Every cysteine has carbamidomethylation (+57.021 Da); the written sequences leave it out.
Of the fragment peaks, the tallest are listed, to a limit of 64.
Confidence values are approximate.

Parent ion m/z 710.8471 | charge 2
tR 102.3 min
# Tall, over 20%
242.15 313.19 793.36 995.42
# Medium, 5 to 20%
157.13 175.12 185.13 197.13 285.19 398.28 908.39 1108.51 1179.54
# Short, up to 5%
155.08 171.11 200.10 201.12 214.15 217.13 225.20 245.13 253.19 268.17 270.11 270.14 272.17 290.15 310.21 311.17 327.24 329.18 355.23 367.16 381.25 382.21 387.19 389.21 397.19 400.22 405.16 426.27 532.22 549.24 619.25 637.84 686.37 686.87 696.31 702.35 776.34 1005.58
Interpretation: AGIAISDPFCVDR
How sure: almost certain
Modified residues: only the fixed ones
Mass error: -1.4 ppm
Intensity explained: 87%
Bonds covered: 10 of 12
Protein: Kinase, pfkB family (SPO3582, Q5LMI1)
Order not fixed by the main ion series: A1-I3
Labelled peaks:
- int IA-CO, 157.13
- int GI, 171.11
- y1, 175.12
- int IA, 185.13
- int IS, 201.12
- a3, 214.15
- int PF-CO, 217.13
- b3, 242.15
- int PF, 245.13
- a4, 285.19
- y2, 290.15
- b4, 313.19
- int GIAI, 355.23
- int AISD, 387.19
- y3, 389.21
- y6^2, 397.19
- a5, 398.28
- int PFC, 405.16
- b5, 426.27
- y4-NH3, 532.22
- y4, 549.24
- int PFCVD, 619.25
- y5, 696.31
- y6-NH3, 776.34
- y6, 793.36
- y7, 908.39
- y8, 995.42
- y9, 1108.51
- y10, 1179.54

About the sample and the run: Species listed for the study: Alteromonas macleodii and Ruegeria pomeroyi DSS-3. Experimental condition: strain: DSS-3; material: cells; medium: acetate. The digestion used trypsin. MS/MS acquired on Orbitrap Fusion.